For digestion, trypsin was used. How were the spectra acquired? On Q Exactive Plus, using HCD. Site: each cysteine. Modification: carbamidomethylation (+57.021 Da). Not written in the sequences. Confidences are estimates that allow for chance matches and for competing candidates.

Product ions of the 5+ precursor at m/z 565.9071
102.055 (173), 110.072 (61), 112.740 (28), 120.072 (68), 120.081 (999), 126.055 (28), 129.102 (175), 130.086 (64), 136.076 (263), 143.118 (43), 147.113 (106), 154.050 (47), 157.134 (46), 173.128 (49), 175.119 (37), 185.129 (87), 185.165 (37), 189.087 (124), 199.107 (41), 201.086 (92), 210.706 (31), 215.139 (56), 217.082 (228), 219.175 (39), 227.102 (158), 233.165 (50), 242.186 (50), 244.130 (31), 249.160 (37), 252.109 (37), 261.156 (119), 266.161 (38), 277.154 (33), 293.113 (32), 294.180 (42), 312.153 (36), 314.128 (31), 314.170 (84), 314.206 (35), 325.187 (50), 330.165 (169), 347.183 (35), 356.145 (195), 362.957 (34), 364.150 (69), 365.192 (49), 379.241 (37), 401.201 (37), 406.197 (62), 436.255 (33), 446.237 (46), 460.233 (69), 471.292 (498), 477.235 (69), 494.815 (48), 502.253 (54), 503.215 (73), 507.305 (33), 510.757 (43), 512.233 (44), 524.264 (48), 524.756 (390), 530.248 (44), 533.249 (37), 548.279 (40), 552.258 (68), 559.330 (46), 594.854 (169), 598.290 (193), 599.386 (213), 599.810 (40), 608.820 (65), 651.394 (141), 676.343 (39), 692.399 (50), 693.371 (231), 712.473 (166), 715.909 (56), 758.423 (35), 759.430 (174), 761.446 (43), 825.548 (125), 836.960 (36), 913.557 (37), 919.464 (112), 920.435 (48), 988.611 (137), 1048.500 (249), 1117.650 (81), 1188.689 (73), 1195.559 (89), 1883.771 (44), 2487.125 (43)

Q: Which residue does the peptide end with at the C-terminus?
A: Residue: lysine (K).

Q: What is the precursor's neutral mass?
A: 2824.499 Da, found by subtracting 1.00728 from the m/z and multiplying the difference by 5.

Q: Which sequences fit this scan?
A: KHIQDAPEEFISELAEYLIKPLNK
Chance of being right: 0.99

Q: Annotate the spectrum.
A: imm F = 120.081; y4 = 471.292; b9++ = 524.756; imm Y = 136.076; b9 = 1048.500; b6 = 693.371; int. SE = 217.082; y5 = 599.386; int. PEE = 356.145; b10++ = 598.290; y1-H2O = 129.102; y13++ = 759.430; imm E = 102.055; y10++ = 594.854; int. ISE = 330.165; y6 = 712.473; int. PE = 227.102; y11++ = 651.394; y8 = 988.611; y7 = 825.548; int. SE-CO = 189.087; y2 = 261.156; b8 = 919.464; y1 = 147.113; int. AE = 201.086; b10 = 1195.559; int. LA = 185.129; int. ELA = 314.170; y9 = 1117.650; y10 = 1188.689; int. PEEF = 503.215; int. AEY = 364.150; b8++ = 460.233; int. EFIS = 477.235; y1-NH3 = 130.086; int. EYL = 406.197; imm H = 110.072; y12++ = 715.909; int. IK = 242.186; int. PLN = 325.187; y8++ = 494.815; int. LA-CO = 157.134; y9++ = 559.330; int. PE-CO = 199.107; b6-NH3 = 676.343; b2 = 266.161; b3 = 379.241; int. SELA = 401.201; int. YL-CO = 249.160; int. ISE-H2O = 312.153; b6++ = 347.183; int. YL = 277.154; b4 = 507.305; int. EY = 293.113; y2-NH3 = 244.130

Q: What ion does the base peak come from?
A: What appears at m/z 120.081 is imm F, namely the immonium ion of phenylalanine.

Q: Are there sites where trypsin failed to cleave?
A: 1 skipped, after K1.

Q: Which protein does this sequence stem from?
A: E3 UFM1-protein ligase 1 (UFL1, O94874), residues 488 to 511.